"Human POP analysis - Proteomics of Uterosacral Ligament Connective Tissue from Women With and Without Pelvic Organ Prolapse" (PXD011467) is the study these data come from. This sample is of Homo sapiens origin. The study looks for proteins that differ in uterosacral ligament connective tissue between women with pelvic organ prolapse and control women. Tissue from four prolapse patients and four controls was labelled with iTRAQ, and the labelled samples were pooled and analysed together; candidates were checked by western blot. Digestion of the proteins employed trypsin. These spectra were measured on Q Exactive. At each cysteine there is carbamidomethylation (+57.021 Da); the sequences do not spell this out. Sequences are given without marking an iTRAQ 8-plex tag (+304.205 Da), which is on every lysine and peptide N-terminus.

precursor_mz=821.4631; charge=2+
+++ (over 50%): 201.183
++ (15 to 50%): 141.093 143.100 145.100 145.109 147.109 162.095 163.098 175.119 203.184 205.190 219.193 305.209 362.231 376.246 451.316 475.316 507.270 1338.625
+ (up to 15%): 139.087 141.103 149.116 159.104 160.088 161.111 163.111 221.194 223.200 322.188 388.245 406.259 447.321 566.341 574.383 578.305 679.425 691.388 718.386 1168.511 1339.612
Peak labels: 305.21 -> tag ion; 451.32 -> y1; 507.27 -> b2; 566.34 -> y2; 578.31 -> b3; 679.43 -> y3; 691.39 -> b4
Match: SDALNSAIDK (90%)
Chemical formula: C56[13C]14H120N18[15N]2O24
Bond coverage: 6 of 9
From protein: Catenin alpha-1 (CTNNA1, P35221)
Organism: Homo sapiens
Precursor neutral mass: 1640.912 Da